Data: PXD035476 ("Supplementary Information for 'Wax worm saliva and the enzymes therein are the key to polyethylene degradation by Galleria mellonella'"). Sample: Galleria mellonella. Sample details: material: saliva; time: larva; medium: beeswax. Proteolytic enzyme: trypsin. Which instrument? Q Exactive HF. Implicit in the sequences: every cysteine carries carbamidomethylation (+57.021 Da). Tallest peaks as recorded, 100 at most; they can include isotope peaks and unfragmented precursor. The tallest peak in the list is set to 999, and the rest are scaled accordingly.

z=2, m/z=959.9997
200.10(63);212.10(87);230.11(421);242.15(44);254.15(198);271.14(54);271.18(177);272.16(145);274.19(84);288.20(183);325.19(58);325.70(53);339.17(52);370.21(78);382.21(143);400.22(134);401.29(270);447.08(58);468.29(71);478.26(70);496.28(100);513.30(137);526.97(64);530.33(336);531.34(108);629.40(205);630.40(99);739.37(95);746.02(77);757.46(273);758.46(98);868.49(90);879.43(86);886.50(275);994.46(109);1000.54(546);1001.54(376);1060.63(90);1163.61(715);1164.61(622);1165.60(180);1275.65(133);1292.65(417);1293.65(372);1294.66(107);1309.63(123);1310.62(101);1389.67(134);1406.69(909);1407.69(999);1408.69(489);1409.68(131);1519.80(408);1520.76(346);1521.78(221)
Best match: GLTQLNEYNEQVELLR (99%)
Bonds covered: 12 of 15
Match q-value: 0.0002
Protein match: Endoribonuclease CG2145-like (LOC113518102, A0A6J1WSG1)
Protein positions: 191-206
Species: Galleria mellonella
Measured neutral mass: 1917.985 Da
Residues the ladder does not order: G1-T3, L15-R16
Explained peaks:
m/z 1407.69: y11 13C
m/z 1406.69: y11
m/z 1163.61: y9
m/z 1164.61: y9 13C
m/z 1000.54: y8
m/z 1408.69: y11 13C2
m/z 230.11: int TQ
m/z 1292.65: y10
m/z 1001.54: y8 13C
m/z 1293.65: y10 13C
m/z 530.33: y4
m/z 886.50: y7
m/z 757.46: y6
m/z 401.29: y3
m/z 629.40: y5
m/z 254.15: b3-H2O
m/z 288.20: y2
m/z 1165.60: y9 13C2
m/z 271.18: y2-NH3
m/z 272.16: b3
m/z 382.21: b4-H2O
m/z 513.30: b5
m/z 400.22: b4
m/z 1389.67: b12
m/z 531.34: y4 13C
m/z 1294.66: y10 13C2
m/z 496.28: b5-NH3
m/z 630.40: y5 13C
m/z 758.46: y6 13C
m/z 739.37: b7-NH3
m/z 868.49: y7-H2O
m/z 212.10: int TQ-H2O
m/z 242.15: int QL
Likely co-fragmented peptide: AGAVAGALTTIDFGANTDVR, 2+, precursor 960.50. Ions: b3 200.10, y2 274.19, b5 370.21, y9 994.46, y12 1309.63